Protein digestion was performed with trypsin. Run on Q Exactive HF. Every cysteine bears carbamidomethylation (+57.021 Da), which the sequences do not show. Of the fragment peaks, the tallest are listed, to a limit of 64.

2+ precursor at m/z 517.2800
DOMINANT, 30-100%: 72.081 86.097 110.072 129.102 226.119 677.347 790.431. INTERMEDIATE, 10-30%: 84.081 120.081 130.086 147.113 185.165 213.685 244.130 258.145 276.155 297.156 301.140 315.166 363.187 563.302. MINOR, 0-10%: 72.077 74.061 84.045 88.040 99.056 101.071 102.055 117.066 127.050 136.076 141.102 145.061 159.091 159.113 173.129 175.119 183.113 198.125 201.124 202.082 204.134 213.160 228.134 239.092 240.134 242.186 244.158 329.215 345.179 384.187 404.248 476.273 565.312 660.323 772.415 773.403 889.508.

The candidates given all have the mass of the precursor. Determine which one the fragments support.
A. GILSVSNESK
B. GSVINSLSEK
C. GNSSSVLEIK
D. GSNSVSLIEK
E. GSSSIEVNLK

B (GSVINSLSEK).

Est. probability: 99%
Peak annotations:
72.081 → imm V
84.045 → imm E-H2O
84.081 → imm K-NH3
86.097 → imm L/I
102.055 → imm E
117.066 → a2
127.050 → b2-H2O
129.102 → y1-H2O
130.086 → y1-NH3
145.061 → b2
147.113 → y1
173.129 → int(SL-CO)
183.113 → int(SL-H2O)
185.165 → int(VI-CO)
201.124 → int(SL)
202.082 → int(NS)
213.160 → int(VI)
226.119 → b3-H2O
228.134 → int(IN)
244.130 → b3
258.145 → y2-H2O
276.155 → y2
297.156 → int(INS-H2O)
315.166 → int(INS)
345.179 → y3-H2O
363.187 → y3
476.273 → y4
563.302 → y5
660.323 → y6-NH3
677.347 → y6
772.415 → y7-H2O
773.403 → y7-NH3
790.431 → y7
889.508 → y8